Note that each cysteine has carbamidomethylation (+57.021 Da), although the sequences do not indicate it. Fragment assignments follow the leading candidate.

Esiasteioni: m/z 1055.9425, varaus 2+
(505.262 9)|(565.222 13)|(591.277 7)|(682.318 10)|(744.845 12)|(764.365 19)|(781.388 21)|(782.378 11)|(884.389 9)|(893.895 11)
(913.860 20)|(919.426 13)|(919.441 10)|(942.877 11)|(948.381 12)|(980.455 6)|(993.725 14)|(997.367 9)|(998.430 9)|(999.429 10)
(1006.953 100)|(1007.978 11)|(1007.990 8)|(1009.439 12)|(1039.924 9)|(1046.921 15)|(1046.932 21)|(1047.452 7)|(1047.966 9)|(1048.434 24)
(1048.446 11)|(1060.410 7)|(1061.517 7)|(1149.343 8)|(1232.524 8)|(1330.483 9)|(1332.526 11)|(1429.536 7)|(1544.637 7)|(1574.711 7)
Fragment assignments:
* 591.277 = y5
* 682.318 = b7
* 764.365 = b8-NH3
* 781.388 = b8
* 913.860 = y16 2+
* 919.426 = y8
* 948.381 = b9
* 1006.953 = precursor-H3PO4 2+
* 1046.932 = precursor-H2O 2+
* 1060.410 = b10-NH3
* 1232.524 = y11-H3PO4
* 1330.483 = y11
* 1429.536 = y12
Leading candidate: LNGPGENVS(+79.97)EDEAQSSNQR - 0.80; or none of these - 0.20
Measured neutral mass: 2109.870 Da

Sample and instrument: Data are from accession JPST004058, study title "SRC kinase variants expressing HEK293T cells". This sample is of Homo sapiens origin. Sample conditions: strain: HEK293T; material: cell lysate; extract: TiO2 phosphopeptide enrichment; genotype: GFP only (control). Enzyme: trypsin.